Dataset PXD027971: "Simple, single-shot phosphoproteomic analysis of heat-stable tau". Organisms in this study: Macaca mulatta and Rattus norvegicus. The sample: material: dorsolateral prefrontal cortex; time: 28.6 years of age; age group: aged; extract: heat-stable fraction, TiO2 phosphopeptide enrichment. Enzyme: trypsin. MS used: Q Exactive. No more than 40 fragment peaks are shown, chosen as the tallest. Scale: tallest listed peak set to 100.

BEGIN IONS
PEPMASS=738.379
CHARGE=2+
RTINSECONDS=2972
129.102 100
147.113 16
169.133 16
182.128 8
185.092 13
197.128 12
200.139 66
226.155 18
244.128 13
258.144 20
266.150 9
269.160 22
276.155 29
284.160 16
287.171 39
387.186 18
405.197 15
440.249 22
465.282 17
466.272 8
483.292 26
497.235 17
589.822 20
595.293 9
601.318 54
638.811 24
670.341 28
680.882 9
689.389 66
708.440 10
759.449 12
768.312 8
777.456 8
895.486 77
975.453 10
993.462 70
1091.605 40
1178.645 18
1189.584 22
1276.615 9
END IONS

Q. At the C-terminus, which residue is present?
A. Residue: lysine (K).

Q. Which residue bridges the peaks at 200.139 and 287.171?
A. The separation is 87.032, consistent with serine (S) at residue mass 87.032.

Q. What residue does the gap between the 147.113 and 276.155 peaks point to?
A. Observed 129.042, residue mass 129.043, matched to glutamate (E).

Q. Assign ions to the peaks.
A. 129.102: y1-18, 895.486: y8-98, 993.462: y8, 200.139: b2, 689.389: parent-98^2, 601.318: y5, 1091.605: y10-98, 287.171: b3, 276.155: y2, 670.341: y6-98, 483.292: b5, 638.811: y11^2, 269.160: b3-18, 1189.584: y10, 589.822: y11-98^2, 258.144: y2-18, 387.186: y3-18, 226.155: int(PK), 1178.645: y11-98, 465.282: b5-18, 497.235: y8^2, 169.133: int(PV-28), 147.113: y1, 284.160: int(SPV), 405.197: y3, 185.092: int(SP), 197.128: int(PV), 708.440: b7, 975.453: y8-18, 266.150: int(SPV-18), 595.293: y10^2, 1276.615: y11, 777.456: b8-98, 182.128: b2-18, 768.312: y6

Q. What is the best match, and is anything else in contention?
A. AKSPVPKS[+79.9663]PVEEK
How sure: 0.99
Also possible: none

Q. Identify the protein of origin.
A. Neurofilament medium polypeptide (NEFM, F6XT64, Macaca mulatta), residues 616 to 628 (not unique: other genes encoding it, 1).